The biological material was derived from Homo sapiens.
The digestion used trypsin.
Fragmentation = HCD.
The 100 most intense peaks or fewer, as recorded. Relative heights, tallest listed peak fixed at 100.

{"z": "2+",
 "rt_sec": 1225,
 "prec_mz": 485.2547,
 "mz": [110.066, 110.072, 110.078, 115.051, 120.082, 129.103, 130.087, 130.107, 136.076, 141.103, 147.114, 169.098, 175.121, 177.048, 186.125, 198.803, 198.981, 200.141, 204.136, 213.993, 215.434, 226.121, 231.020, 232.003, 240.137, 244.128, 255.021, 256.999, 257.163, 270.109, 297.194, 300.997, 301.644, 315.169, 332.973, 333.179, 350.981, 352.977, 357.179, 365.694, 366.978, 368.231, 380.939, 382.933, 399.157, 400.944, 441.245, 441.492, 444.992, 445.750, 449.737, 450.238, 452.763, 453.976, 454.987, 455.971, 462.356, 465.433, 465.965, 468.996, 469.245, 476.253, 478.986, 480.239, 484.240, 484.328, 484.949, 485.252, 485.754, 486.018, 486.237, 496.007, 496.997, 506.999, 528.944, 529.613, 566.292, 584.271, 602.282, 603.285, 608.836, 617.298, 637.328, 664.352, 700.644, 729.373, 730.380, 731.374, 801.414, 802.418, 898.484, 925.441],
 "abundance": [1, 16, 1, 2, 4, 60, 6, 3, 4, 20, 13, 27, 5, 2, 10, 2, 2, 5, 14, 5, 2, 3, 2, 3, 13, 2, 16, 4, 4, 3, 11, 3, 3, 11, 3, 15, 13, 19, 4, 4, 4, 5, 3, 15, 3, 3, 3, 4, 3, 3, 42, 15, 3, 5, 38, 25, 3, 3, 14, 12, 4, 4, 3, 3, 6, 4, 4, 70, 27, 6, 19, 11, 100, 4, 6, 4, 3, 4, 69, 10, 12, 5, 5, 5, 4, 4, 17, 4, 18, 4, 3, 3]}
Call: APAKPGDEGK
Posterior probability: 0.99
Calculated monoisotopic mass: 968.4927 Da
Mass error: +2.2 ppm
Bonds covered: 7 of 9
Neutral mass: 968.495 Da
Residues whose order the peaks leave open: P5-D7
Matched peaks: y1-18 at 129.10; y1-17 at 130.09; y1-18 iso1 at 130.11; a2 at 141.10; y1 at 147.11; b2 at 169.10; y2-18 at 186.13; y2 at 204.14; b3 at 240.14; internal PGD at 270.11; internal PAK at 297.19; y6^2 at 301.64; y3-18 at 315.17; y3 at 333.18; y7-17^2 at 357.18; y7^2 at 365.69; b4 at 368.23; internal PGDE at 399.16; y9^2 at 449.74; y9^2 iso1 at 450.24; prec-18^2 at 476.25; y6-18 at 584.27; y6 at 602.28; y6 iso1 at 603.29; b7 at 637.33; y7 at 730.38; y8 at 801.41; y8 iso1 at 802.42